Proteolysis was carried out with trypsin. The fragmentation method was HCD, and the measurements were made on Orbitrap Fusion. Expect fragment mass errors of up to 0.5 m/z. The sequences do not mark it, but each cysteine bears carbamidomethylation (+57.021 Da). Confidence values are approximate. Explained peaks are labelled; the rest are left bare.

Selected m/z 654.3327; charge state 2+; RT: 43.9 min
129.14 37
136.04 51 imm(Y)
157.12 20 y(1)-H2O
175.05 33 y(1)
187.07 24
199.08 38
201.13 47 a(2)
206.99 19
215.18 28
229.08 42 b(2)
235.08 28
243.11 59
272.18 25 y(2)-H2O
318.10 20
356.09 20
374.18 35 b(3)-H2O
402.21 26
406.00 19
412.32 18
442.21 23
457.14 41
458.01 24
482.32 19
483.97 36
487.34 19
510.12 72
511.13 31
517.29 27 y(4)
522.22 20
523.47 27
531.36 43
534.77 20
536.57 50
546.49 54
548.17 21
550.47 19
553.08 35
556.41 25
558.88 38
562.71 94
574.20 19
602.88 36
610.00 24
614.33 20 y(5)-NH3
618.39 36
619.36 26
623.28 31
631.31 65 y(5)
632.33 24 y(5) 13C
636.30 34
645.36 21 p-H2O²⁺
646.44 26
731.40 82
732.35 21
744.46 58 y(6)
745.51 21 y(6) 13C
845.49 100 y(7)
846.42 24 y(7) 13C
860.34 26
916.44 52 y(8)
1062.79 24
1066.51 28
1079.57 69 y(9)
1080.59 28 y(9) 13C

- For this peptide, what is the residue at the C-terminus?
  Arginine, written R.

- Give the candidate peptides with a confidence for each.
  EVYATLNQVDR [very high]

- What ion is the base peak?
  m/z 845.49 is y(7): the last 7 residues (TLNQVDR), charge 1+.

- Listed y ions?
  y1, y4, y5, y6, y7, y8 and y9.

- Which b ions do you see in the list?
  b2.